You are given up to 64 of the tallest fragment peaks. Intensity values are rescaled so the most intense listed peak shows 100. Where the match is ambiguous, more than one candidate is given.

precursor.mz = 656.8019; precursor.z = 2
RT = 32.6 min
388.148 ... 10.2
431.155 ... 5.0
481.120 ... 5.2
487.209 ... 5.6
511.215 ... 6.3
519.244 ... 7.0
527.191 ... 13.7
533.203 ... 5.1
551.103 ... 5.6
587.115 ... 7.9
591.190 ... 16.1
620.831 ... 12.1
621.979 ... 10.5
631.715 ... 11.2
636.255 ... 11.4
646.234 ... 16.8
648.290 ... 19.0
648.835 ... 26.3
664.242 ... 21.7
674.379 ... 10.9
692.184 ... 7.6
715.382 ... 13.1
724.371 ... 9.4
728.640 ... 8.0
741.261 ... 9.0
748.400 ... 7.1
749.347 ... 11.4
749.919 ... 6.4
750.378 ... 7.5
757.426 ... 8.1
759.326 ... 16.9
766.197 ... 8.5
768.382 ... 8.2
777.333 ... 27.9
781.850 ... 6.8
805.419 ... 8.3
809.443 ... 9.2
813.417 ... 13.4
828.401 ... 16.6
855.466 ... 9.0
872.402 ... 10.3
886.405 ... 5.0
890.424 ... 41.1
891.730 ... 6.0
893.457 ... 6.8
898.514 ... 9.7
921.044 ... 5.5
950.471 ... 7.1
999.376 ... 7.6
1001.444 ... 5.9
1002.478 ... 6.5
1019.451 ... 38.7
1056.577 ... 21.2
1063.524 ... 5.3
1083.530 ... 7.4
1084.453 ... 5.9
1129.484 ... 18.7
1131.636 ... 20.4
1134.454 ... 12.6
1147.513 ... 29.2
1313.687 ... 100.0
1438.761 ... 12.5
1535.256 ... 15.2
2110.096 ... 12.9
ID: EEMHHLLEQF
Probability correct: 99%
Molecular formula: C58H85N15O18S; Bond coverage: 6 of 9; Species: Homo sapiens; Stretches of unproven order: E1-H4
Ion assignments: 527.191 b4 | 664.242 b5 +H | 777.333 b6 +L | 890.424 b7 +L | 1019.451 b8 +E | 1147.513 b9 +Q | 519.244 y4-NH3 | 768.382 y6-H2O | 646.234 b5-H2O | 759.326 b6-H2O | 872.402 b7-H2O | 1001.444 b8-H2O | 1129.484 b9-H2O | 636.255 a5 | 749.347 a6 | 648.290 precursor-NH3++

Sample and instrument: Derived from Homo sapiens. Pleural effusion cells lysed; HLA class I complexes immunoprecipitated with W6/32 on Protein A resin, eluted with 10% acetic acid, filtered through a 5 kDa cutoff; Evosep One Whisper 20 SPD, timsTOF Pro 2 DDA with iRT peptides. The sample: material: pleural effusion cells; clinical group: epithelioid malignant pleural mesothelioma; extract: HLA class I peptides (W6/32 immunoprecipitation). Data were acquired on peptides that had not been treated with a protease. The instrument in this experiment was Bruker Daltonics timsTOF series.